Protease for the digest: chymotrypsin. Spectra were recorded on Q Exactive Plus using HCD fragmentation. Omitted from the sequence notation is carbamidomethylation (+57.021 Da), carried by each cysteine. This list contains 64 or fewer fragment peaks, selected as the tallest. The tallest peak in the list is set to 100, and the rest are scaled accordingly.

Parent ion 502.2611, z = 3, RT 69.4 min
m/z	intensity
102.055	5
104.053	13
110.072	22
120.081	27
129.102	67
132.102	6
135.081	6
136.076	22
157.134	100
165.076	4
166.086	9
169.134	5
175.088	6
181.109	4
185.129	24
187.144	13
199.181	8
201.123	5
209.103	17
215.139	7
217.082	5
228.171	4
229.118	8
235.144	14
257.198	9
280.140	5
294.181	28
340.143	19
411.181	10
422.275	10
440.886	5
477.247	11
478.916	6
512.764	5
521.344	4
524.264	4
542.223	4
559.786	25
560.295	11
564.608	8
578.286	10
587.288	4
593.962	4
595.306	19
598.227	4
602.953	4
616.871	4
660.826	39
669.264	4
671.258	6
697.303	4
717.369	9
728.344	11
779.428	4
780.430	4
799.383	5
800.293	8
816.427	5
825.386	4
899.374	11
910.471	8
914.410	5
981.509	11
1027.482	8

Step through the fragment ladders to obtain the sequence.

Given a precursor m/z of 502.2611 and a charge of 3+, the neutral mass equals 1503.761 Da.

From the C-terminus, the y series, with water plus one proton (19.018) as its origin:
y1 166.086: +147.068 = F
y2 294.181: +128.095 = K
y3 422.275: +128.094 = K
y4 521.344: +99.069 = V
y6 779.428: +258.084 = maybe E + E
y7 910.471: +131.043 = M
y8 981.509: +71.038 = A
Remaining mass between the last y ion and MH+: 523.26 = an open gap

From a start of one proton (1.007), the b ions read from the N-terminal end:
b2 185.129: +184.122 = a gap (could be A + L/I, in either order)
b 524.264: +339.135 = an open gap
b 595.306: +71.042 = A

Together the steps give <184.122><339.135>AM<258.084>VKKF, with each open stretch written as its mass.

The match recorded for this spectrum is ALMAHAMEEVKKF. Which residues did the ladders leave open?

AL weighs 184.121, for the gap of 184.122.
MAH weighs 339.137, for the gap of 339.135.
EE weighs 258.085, for the gap of 258.084.
The whole peptide comes to 1503.758 Da, against 1503.761 measured.

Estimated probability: 99%
Peak identities: 166.086 = y1, 294.181 = y2, 422.275 = y3, 521.344 = y4, 779.428 = y6, 910.471 = y7, 981.509 = y8, 559.786 = y9^2, 660.826 = y11^2, 440.886 = y11^3, 717.369 = y12^2, 185.129 = b2, 524.264 = b5, 595.306 = b6, 157.134 = a2, 181.109 = internal-AH-CO, 201.123 = internal-EV-CO, 209.103 = internal-AH, 228.171 = internal-VK, 229.118 = internal-EV, 257.198 = internal-KK, 280.140 = internal-AHA, 340.143 = internal-MAH, 411.181 = internal-MAHA, 102.055 = imm E, 104.053 = imm M, 110.072 = imm H, 120.081 = imm F